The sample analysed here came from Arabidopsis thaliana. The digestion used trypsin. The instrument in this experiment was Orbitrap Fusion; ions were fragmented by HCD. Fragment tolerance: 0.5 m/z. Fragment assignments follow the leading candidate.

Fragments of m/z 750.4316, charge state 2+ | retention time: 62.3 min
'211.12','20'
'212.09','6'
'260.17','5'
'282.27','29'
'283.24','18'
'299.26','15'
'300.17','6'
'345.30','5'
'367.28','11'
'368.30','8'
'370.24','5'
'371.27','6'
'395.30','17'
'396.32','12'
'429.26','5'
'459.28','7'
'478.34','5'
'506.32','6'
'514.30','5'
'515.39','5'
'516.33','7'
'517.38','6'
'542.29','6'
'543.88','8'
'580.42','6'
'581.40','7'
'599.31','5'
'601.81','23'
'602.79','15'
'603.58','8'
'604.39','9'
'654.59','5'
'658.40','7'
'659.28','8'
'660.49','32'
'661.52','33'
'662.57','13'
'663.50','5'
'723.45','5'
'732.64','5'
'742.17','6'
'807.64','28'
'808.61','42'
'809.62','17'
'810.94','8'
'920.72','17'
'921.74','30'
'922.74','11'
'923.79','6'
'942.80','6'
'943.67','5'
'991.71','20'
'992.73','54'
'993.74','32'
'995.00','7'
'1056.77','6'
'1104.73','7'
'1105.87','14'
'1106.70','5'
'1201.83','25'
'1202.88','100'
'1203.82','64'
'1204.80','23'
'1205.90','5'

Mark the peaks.
m/z 260.17: y2 +IK
m/z 459.28: y4 +AQ
m/z 516.33: y5 +G
m/z 660.49: y7 +GS
m/z 807.64: y8 +F
m/z 920.72: y9 +L
m/z 991.71: y10 +A
m/z 1104.73: y11 +I
m/z 1201.83: y12 +P
m/z 601.81: y12(2+)
m/z 299.26: b3 +GQI
m/z 396.32: b4 +P
m/z 580.42: b6 +IA
m/z 371.27: y3-NH3
m/z 395.30: y8-H2O(2+)
m/z 282.27: b3-NH3

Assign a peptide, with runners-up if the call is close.
GQIPIALFGSGAQIK, 99%

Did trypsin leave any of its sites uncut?
None.